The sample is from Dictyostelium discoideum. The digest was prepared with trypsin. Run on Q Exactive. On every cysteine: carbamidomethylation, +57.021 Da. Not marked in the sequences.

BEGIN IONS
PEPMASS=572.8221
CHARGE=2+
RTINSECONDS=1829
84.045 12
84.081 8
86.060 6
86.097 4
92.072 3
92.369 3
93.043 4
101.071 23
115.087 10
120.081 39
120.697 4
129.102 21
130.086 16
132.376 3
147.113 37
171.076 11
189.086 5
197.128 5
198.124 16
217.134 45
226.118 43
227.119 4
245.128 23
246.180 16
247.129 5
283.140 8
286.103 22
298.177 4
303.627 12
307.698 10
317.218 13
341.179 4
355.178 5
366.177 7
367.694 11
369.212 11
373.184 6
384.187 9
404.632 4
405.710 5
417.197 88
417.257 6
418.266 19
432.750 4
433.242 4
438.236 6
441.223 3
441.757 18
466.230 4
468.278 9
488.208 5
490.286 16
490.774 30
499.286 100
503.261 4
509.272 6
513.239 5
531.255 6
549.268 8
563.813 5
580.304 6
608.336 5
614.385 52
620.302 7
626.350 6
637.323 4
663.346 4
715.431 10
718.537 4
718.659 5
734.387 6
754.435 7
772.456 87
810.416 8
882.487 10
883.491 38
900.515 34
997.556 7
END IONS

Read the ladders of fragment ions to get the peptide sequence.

Neutral mass 1143.630 Da (precursor m/z 572.8221, 2+).

y ions, from the C-terminus, starting at water plus a proton (19.018):
y1 147.113: +128.095 = K
y2 246.180: +99.067 = V
y3 317.218: +71.038 = A
y4 418.266: +101.048 = T
y6 614.385: +196.119 = a gap, perhaps P + V
y7 715.431: +101.046 = T
y8 772.456: +57.025 = G
y9 900.515: +128.059 = Q
y10 997.556: +97.041 = P
What is left from the last y ion to MH+: 147.08 = F

b series (read from the N-terminus; start 1.007, a proton):
b2 245.128: +244.121 = a gap, perhaps F + P, or L/I + M
b3 373.184: +128.056 = Q
b5 531.255: +158.071 = a gap, perhaps A + S, or G + T

Together the steps give FPQGT{196.119}TAVK, with each open stretch written as its mass.

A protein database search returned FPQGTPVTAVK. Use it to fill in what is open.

PV accounts for the 196.119 gap (calc. 196.121).
The peptide's calculated mass is 1143.629 Da.

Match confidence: 99%
Annotation: 84.045 [imm Q-NH3]; 84.081 [imm K-NH3]; 101.071 [imm Q]; 120.081 [imm F]; 129.102 [y1-H2O]; 130.086 [y1-NH3]; 147.113 [y1]; 197.128 [int PV]; 198.124 [int PQ-CO]; 217.134 [a2]; 226.118 [int PQ]; 227.119 [b2-H2O]; 245.128 [b2]; 246.180 [y2]; 283.140 [int PQG]; 298.177 [int TPV]; 307.698 [y6++]; 317.218 [y3]; 355.178 [b3-H2O]; 369.212 [int PVTA]; 373.184 [b3]; 384.187 [int PQGT]; 418.266 [y4]; 441.757 [y9-H2O++]; 468.278 [int PVTAV]; 490.286 [y10-H2O++]; 490.774 [y10-NH3++]; 499.286 [y10++]; 503.261 [a5]; 513.239 [b5-H2O]; 531.255 [b5]; 563.813 [p-H2O++]; 580.304 [int PQGTPV]; 614.385 [y6]; 715.431 [y7]; 772.456 [y8]; 810.416 [b8-H2O]; 883.491 [y9-NH3]; 900.515 [y9]; 997.556 [y10]